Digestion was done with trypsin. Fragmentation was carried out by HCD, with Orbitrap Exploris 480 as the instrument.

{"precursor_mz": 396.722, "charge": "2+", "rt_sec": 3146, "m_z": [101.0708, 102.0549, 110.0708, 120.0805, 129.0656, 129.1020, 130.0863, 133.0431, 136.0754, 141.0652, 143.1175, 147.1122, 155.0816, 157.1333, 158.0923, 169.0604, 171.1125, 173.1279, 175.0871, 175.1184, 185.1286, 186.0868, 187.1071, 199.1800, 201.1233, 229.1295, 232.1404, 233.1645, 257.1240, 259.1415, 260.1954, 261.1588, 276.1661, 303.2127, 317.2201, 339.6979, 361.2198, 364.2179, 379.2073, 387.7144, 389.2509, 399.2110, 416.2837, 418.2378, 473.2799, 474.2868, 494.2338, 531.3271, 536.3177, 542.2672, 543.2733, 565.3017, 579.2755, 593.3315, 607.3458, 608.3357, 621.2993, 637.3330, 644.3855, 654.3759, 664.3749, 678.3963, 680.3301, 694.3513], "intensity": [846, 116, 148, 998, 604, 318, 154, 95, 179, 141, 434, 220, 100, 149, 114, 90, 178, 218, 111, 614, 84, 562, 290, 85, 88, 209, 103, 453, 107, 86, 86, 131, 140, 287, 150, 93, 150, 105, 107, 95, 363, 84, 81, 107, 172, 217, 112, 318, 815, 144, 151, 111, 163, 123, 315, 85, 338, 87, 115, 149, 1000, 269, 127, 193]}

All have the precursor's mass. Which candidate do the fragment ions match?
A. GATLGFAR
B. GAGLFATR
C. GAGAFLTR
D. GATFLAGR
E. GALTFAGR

Chosen: C (GAGAFLTR). Ion types: b and y; matched: 3 for A, 6 for B, 8 for C, 4 for D and 4 for E.

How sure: 99%
Peak annotations: 664.3749 [y6] | 120.0805 [imm(F)] | 101.0708 [a2] | 536.3177 [y4] | 175.1184 [y1] | 129.0656 [b2] | 186.0868 [b3] | 233.1645 [internal FL-CO] | 389.2509 [y3] | 229.1295 [a4] | 276.1661 [y2] | 261.1588 [internal FL] | 158.0923 [a3] | 257.1240 [b4] | 387.7144 [parent-H2O^2] | 259.1415 [y2-NH3]